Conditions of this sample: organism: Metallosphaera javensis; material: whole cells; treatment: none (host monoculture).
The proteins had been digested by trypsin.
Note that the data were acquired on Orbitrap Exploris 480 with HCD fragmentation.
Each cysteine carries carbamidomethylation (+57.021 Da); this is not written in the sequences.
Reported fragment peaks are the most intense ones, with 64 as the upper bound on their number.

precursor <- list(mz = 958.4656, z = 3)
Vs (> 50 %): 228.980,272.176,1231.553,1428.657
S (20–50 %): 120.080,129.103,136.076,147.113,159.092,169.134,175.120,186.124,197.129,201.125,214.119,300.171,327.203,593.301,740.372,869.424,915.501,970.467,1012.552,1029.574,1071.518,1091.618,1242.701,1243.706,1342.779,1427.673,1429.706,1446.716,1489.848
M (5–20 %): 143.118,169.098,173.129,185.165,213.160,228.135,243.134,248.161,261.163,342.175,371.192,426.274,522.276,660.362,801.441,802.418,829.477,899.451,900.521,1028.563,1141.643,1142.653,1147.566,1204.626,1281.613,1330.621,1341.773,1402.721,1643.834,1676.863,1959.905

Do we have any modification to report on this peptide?
No, none.

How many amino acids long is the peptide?
It has 24 residues.

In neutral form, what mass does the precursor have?
First m/z − 1.00728, then × 3: 2872.375 Da.

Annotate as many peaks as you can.
imm(F) (120.08), imm(W) (159.09), y1 (175.12), a2 (272.18), b2 (300.17), y4 (522.28), y5 (593.30), y6 (740.37), y7 (869.42), b7 (915.50), y8 (970.47), b8 (1012.55), y9 (1071.52), y10 (1231.55), y11 (1330.62), y12 (1427.67), b12 (1446.72)

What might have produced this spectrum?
{"WLFLFAHPADFTPVCTTEFAEFAR": "high"}